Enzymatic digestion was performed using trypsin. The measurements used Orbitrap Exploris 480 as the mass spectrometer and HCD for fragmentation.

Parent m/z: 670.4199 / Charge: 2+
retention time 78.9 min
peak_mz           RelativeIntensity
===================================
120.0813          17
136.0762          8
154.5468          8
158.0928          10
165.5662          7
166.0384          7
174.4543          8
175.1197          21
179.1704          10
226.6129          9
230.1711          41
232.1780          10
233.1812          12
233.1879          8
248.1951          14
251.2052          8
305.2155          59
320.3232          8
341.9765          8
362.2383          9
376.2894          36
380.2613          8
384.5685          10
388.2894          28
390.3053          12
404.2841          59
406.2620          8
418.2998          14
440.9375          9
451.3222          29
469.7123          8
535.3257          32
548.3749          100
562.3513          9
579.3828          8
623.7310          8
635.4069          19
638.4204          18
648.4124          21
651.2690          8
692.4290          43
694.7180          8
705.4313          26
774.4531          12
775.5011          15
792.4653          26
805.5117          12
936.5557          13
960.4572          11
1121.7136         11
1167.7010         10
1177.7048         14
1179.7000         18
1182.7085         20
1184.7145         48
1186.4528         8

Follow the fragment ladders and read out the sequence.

Given a precursor m/z of 670.4199 and a charge of 2+, the neutral mass equals 1338.825 Da.

y ladder, starting at 19.018 for water plus a proton, read from the C-terminus:
y1 451.3222: +432.3044 = K(+304.21)
y2 548.3749: +97.0527 = P
y3 635.4069: +87.0320 = S
y4 692.4290: +57.0221 = G
y5 805.5117: +113.0827 = L/I
y6 936.5557: +131.0440 = M
Step from the last y ion to MH+: 403.28 = V with the terminal +304.21

For the b series, read from the N-terminus and start from a proton (1.007):
b1 404.2841: +403.2768 = V with the terminal +304.21
b2 535.3257: +131.0416 = M
b3 648.4124: +113.0867 = L/I
b4 705.4313: +57.0189 = G
b5 792.4653: +87.0340 = S
Interval from the last b ion to the full peptide (MH+ less H2O): 529.36 = a gap (could be K(+304.21) + P, in either order)

Calculated mass 1338.819 Da; matched peptide [+304.2071]-VMIGSPK[+304.2071]. Caveat: nothing in these steps tells L from I.

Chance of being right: 99%
Peak identities:
* 451.3222 = y1
* 548.3749 = y2
* 635.4069 = y3
* 692.4290 = y4
* 805.5117 = y5
* 936.5557 = y6
* 404.2841 = b1
* 535.3257 = b2
* 648.4124 = b3
* 705.4313 = b4
* 792.4653 = b5
* 774.4531 = b5-H2O
* 376.2894 = a1
* 305.2155 = tag ion